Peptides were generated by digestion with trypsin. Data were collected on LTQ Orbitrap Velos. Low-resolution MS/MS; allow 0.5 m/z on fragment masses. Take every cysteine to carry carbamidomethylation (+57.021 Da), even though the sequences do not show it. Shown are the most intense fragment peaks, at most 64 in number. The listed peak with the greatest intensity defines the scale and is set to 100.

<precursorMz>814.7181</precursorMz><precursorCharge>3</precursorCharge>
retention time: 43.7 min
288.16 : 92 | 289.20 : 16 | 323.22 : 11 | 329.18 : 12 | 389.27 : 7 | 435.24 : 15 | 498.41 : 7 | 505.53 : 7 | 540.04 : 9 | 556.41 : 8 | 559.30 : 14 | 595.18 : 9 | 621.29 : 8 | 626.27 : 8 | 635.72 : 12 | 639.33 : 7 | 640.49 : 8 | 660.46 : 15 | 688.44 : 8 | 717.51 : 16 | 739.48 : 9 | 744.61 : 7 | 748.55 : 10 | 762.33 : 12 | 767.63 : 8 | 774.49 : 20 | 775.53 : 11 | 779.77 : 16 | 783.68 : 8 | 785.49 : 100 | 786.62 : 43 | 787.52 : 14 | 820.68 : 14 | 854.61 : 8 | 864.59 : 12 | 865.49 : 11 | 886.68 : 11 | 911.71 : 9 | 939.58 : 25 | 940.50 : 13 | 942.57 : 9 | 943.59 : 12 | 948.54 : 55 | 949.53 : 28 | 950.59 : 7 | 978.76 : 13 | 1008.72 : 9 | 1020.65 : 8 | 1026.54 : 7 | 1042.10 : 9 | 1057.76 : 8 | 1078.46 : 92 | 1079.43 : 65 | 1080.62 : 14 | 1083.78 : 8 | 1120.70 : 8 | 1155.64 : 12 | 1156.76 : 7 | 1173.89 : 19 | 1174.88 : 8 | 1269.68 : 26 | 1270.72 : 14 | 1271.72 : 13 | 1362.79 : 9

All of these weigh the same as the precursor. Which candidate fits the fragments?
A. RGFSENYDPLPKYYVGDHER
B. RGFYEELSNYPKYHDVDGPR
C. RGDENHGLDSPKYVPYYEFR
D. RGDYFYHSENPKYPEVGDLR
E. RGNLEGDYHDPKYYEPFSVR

Best fit: D

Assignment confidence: secure
Fragment annotation:
mz,ion
288.16,y2
329.18,b3
559.30,y5
621.29,b5-18
635.72,b10(2+) or y11-18(2+)
639.33,b5
688.44,y6
785.49,y7
786.62,y7+i
939.58,b7
940.50,b7+i
942.57,b15(2+)
948.54,y8
949.53,y8+i
1020.65,b17(2+)
1026.54,b8
1057.76,y17(2+)
1078.46,b18(2+)
1155.64,b9
1156.76,b9+i
1269.68,b10
1270.72,b10+i